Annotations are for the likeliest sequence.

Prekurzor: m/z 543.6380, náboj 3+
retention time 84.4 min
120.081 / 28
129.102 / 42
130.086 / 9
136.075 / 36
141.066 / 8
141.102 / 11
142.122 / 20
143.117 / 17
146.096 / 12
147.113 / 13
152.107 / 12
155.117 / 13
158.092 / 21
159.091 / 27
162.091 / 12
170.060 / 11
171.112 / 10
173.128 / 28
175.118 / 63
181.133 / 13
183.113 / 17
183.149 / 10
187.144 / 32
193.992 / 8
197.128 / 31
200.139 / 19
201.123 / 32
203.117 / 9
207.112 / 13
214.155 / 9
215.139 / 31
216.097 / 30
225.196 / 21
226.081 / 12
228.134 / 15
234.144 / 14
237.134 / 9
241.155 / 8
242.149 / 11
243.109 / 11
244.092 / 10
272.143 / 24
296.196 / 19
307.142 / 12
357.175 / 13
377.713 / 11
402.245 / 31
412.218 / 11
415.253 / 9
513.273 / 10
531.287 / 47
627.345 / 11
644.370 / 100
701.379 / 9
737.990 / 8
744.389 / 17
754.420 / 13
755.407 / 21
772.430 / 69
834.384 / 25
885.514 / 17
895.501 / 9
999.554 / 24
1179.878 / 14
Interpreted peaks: 175.118 is y1, 402.245 is y3, 531.287 is y4, 644.370 is y5, 772.430 is y6, 885.514 is y7, 999.554 is y8, 215.139 is b2, 415.253 is b4, 744.389 is b7, 158.092 is y1-NH3, 513.273 is y4-H2O, 627.345 is y5-NH3, 754.420 is y6-H2O, 755.407 is y6-NH3, 377.713 is y6-H2O++, 197.128 is b2-H2O, 296.196 is b3-H2O, 187.144 is a2, 173.128 is internal-TV-CO, 183.113 is internal-TV-H2O, 200.139 is internal-NL-CO, 201.123 is internal-TV, 214.155 is internal-LQ-CO, 216.097 is internal-SQ, 226.081 is internal-EN-H2O, 228.134 is internal-NL, 242.149 is internal-LQ, 243.109 is internal-QN, 244.092 is internal-EN, 357.175 is internal-LEN
ID: LTVTSQNLQLENLR
Estimated confidence: near certain
Elemental formula: C69H121N21O24; Calculated monoisotopic mass: 1627.8893 Da; Bond coverage: 9 of 13; From protein: HLA class II histocompatibility antigen gamma chain (CD74, P04233); Taxon: Homo sapiens; Observed mass: 1627.892 Da

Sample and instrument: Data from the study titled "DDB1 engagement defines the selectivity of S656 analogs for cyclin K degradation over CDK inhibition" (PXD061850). Sample organism: Homo sapiens. For digestion, trypsin was used. How were the spectra acquired? On Q Exactive HF, using HCD.